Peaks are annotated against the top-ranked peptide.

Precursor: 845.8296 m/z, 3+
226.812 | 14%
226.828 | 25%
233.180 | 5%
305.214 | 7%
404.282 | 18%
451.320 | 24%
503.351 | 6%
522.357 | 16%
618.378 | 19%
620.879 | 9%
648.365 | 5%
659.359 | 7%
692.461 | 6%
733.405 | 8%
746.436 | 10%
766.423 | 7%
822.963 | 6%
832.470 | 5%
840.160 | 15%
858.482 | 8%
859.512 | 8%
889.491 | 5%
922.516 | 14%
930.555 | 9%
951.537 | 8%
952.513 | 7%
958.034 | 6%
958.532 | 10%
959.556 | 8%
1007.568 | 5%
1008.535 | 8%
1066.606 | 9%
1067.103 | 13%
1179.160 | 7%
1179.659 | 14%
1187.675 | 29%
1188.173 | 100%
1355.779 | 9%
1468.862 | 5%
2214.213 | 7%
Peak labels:
- y1 +K(tmtpro), 451.32
- y2 +A, 522.36
- y4 +AV, 692.46
- y10, 1355.78
- y11 +I, 1468.86
- y15++, 959.56
- y17++ +VD, 1066.61
- b1 +(tmtpro)-V, 404.28
- b2 +V, 503.35
- b3 +D, 618.38
- b4 +Q, 746.44
- b5 +L, 859.51
- b6 +A, 930.56
- b9++ +HID(na), 659.36
- b11++ +LT, 766.42
- b12++ +L, 822.96
- b13++ +A, 858.48
- b14++ +Q, 922.52
- b15++ +A, 958.03
- b16++ +V, 1007.57
- prec-NH3+++, 840.16
- cleaved tag, 305.21
- b15++ isotope, 958.53
- y17++ isotope, 1067.10
Top candidate: (tmtpro)-VVDQLAHIDLTLAQAVAK(tmtpro) with a sodium ion in place of a proton (+21.982 Da); the site is not settled - 0.90
Measured neutral mass: 2534.467 Da

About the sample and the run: Cleaved with trypsin. Note that the instrument was Orbitrap Fusion Lumos.